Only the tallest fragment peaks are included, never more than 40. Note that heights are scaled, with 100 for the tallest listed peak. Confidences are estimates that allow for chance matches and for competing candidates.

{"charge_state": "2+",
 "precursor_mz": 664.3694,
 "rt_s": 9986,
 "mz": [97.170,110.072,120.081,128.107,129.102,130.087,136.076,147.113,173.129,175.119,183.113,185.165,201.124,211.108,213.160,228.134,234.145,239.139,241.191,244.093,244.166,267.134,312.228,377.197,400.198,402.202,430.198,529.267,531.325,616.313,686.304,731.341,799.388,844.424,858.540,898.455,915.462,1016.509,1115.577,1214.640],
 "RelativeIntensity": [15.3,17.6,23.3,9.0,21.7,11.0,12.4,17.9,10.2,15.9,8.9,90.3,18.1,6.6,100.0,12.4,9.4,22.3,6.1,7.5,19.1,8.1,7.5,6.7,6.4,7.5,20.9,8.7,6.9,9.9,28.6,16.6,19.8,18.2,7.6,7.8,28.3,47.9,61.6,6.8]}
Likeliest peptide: IVVTALDC(+125.05)LQK
Confidence in the match: 0.99
Modified residues: N-ethylmaleimide on C8; Chemical formula: C59H102N14O18S; Explained intensity: 61%; Bond coverage: 8 of 10; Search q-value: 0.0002; Protein's organism: Drosophila melanogaster; Observed mass: 1326.724 Da; Residues whose order the peaks leave open: C8-Q10
Labelled peaks:
- y1-H2O, 129.102
- y1-NH3, 130.087
- y1, 147.113
- int. VT-CO, 173.129
- int. VT-H2O, 183.113
- a2, 185.165
- int. VT, 201.124
- b2, 213.160
- b3, 312.228
- y4, 616.313
- y5, 731.341
- y6, 844.424
- y7, 915.462
- y8, 1016.509
- y9, 1115.577
- y10, 1214.640

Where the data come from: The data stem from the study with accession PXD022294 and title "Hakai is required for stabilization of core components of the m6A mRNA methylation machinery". This one is from Drosophila melanogaster. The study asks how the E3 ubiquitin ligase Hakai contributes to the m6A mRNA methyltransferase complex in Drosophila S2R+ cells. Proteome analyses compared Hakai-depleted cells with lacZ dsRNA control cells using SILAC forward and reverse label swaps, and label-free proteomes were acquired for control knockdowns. The sample: strain: S2R+; material: cells; genotype: control knockdown (lacZ dsRNA). Proteins were digested with trypsin. The peptide ions were fragmented by HCD; the mass spectrometer was Q Exactive Plus.